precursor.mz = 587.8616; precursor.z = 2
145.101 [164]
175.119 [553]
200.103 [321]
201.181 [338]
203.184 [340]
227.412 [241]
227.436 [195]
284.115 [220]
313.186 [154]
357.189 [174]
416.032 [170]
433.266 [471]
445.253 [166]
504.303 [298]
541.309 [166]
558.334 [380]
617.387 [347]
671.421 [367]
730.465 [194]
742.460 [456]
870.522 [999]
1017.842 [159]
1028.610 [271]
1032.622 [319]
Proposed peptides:
#1 (itraq8)-QAILAAQR [secure]
Formula: C44[13C]7H91N16[15N]O14; Backbone bonds with an ion: 5 of 7; Organism: Capra hircus; Observed mass: 1173.709 Da
Peaks accounted for:
m/z 175.119: y1
m/z 200.103: int. AQ
m/z 357.189: y3-NH3
m/z 433.266: b1
m/z 445.253: y4
m/z 504.303: b2
m/z 541.309: y5-NH3
m/z 558.334: y5
m/z 617.387: b3
m/z 671.421: y6
m/z 730.465: b4
m/z 742.460: y7

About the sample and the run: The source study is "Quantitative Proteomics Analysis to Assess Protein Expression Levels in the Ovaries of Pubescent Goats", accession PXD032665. The analysed material came from Capra hircus. Sample conditions: strain: Anhui white goat; material: ovary; itraq mix: prepubertal and pubertal ovaries. Protein digestion was performed with trypsin. Instrument used: Q Exactive HF.